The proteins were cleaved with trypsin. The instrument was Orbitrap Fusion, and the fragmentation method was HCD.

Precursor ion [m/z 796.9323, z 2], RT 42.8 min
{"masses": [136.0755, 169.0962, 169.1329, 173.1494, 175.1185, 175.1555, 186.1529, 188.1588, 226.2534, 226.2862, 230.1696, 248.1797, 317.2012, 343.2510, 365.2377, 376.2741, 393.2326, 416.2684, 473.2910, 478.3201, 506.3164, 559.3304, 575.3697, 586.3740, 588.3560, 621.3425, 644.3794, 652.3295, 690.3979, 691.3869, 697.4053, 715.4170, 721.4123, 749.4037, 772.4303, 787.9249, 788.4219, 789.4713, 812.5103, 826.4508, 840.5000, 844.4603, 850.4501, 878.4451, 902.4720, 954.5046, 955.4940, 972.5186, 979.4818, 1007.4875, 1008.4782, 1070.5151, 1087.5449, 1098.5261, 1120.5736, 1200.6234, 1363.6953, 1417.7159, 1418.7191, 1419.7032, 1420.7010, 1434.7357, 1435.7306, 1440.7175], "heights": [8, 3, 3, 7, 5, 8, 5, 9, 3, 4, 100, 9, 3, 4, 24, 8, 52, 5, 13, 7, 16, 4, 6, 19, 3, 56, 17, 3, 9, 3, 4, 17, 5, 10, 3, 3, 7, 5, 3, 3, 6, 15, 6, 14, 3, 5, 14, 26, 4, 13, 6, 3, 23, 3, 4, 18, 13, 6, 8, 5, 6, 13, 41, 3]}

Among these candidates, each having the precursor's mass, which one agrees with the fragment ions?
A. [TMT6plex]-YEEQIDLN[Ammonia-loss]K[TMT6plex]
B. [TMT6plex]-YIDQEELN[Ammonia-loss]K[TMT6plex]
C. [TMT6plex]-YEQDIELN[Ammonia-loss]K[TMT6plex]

B, peptide [TMT6plex]-YIDQEELN[Ammonia-loss]K[TMT6plex].

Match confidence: 0.90
Peak identities: tag ion 230.1696, b(3) 621.3425, b(1) 393.2326, y(6) 972.5186, a(1) 365.2377, y(7) 1087.5449, y(3) 586.3740, y(8) 1200.6234, y(4) 715.4170, b(2) 506.3164, y(5) 844.4603, y(6)-NH3 955.4940, b(5) 878.4451, b(6) 1007.4875, y(2) 473.2910, b(4) 749.4037, immonium Y 136.0755, y(1) 376.2741, a(2) 478.3201, prec-NH3++ 788.4219, a(5) 850.4501, y(6)-H2O 954.5046, b(7) 1120.5736, y(4)-H2O 697.4053, y(5)-H2O 826.4508, y(7)-NH3 1070.5151, prec-H2O++ 787.9249